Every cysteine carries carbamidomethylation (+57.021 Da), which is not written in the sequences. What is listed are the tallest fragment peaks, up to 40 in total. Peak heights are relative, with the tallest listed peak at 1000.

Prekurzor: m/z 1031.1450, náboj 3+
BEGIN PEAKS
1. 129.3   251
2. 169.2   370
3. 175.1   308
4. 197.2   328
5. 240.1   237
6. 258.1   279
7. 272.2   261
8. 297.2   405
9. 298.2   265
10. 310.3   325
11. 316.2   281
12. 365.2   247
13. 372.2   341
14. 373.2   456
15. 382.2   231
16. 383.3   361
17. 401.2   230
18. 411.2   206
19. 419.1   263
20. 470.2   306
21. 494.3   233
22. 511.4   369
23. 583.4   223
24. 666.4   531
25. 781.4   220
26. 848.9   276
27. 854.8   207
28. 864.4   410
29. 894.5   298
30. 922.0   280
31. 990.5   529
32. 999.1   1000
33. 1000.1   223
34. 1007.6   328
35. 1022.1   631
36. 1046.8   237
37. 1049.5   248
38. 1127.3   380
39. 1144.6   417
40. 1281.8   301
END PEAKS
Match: EQGLTPVLCIGETEAEN[Deamidated]EAGKTEEVCAR
Match confidence: doubtful
Lower-ranked matches: EQGLTPVLCIGETEAENEAGKTEEVCAR with an M+1 precursor - doubtful; EQ[Deamidated]GLTPVLCIGETEAENEAGKTEEVCAR - doubtful
Neutral mass: 3090.413 Da
Ions assigned, taking the likeliest candidate: y1 (175.1), b2-18 (240.1), b2 (258.1), b3-18 (297.2), y6^2 (382.2), b4-17 (411.2), y7 (864.4), b17^2 (922.0), b19^2 (1022.1), y9 (1049.5), y20^2 (1127.3)

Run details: Taxon: Salmonella phage SPN3US. Experimental condition: material: cells; medium: M9CA medium with glucose. Peptides were generated by digestion with trypsin. The instrument in this experiment was Orbitrap Fusion Lumos. MS2 resolution: low (0.5 m/z tolerance).